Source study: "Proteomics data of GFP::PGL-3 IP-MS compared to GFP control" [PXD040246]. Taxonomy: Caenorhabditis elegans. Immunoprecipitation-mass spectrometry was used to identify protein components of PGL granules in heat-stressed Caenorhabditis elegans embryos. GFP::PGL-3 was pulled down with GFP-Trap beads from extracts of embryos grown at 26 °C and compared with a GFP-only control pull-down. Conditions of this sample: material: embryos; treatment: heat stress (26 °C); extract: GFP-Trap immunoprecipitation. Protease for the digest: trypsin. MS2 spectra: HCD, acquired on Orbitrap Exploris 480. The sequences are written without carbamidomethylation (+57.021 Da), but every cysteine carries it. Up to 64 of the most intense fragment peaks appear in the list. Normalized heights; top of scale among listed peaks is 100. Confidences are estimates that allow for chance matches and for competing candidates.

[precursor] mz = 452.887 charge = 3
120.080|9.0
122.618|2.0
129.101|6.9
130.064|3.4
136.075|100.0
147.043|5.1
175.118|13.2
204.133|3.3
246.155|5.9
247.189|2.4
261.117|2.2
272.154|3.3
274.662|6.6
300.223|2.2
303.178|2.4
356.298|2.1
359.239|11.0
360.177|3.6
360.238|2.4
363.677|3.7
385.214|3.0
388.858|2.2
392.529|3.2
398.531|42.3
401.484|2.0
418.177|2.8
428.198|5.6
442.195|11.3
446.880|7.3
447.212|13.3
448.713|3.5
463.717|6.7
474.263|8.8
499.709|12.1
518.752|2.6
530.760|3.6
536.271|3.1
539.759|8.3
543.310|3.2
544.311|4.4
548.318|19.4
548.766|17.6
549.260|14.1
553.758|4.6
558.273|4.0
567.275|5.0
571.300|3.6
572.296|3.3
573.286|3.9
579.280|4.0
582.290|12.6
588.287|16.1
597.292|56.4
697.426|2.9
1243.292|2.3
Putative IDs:
  YPSLAIAEDIAR, carrying a calcium ion in place of two protons (+37.947 Da) at an undetermined site: highly likely
Measured neutral mass: 1355.639 Da
Peak identities: imm(Y) 136.08, y1 175.12, y2 246.16, b2 261.12, y3 359.24, y11(3+) 398.53, p-H2O(3+) 446.88, p-NH3(3+) 447.21, y8(2+) 448.71, y4 474.26, y10-H2O(2+) 539.76, y10(2+) 548.77, y11-H2O(2+) 588.29, y11(2+) 597.29